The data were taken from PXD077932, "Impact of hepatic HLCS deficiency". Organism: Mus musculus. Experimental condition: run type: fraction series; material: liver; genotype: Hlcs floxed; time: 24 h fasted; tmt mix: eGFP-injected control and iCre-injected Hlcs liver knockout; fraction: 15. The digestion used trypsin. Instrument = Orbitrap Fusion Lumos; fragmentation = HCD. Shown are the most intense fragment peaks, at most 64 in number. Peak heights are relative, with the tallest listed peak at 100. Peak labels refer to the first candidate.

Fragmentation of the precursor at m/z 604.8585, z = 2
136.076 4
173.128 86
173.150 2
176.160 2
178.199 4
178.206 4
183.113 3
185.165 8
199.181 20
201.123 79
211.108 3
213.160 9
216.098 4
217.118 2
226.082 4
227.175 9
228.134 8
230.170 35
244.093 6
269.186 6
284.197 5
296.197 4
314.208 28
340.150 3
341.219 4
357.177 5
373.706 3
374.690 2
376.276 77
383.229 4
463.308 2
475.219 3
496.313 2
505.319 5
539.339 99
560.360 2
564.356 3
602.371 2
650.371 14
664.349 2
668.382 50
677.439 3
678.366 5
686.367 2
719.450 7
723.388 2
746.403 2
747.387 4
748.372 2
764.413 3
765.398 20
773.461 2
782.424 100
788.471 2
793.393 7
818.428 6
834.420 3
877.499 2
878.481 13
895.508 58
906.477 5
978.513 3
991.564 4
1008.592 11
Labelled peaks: 376.276 (y1) | 539.339 (y2) | 668.382 (y3) | 782.424 (y4) | 895.508 (y5) | 1008.592 (y6) | 201.123 (b2) | 314.208 (b3) | 650.371 (y3-18) | 764.413 (y4-18) | 765.398 (y4-17) | 877.499 (y5-18) | 878.481 (y5-17) | 991.564 (y6-17) | 183.113 (b2-18) | 296.197 (b3-18) | 173.128 (a2) | 199.181 (internal II-28) | 216.098 (internal NE-28) | 226.082 (internal NE-18) | 227.175 (internal II) | 228.134 (internal LN) | 244.093 (internal NE) | 341.219 (internal ILN) | 357.177 (internal LNE) | 136.076 (immonium Y) | 230.170 (cleaved tag)
ID: SIILNEYK[TMT6plex] (0.99)
Modifications: a TMT 6/10/11-plex tag on K8; Error: +0.8 ppm; Explained intensity: 85%; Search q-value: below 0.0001; Protein: Polyribonucleotide nucleotidyltransferase 1, mitochondrial (Pnpt1, Q8K1R3); Residues: 350-357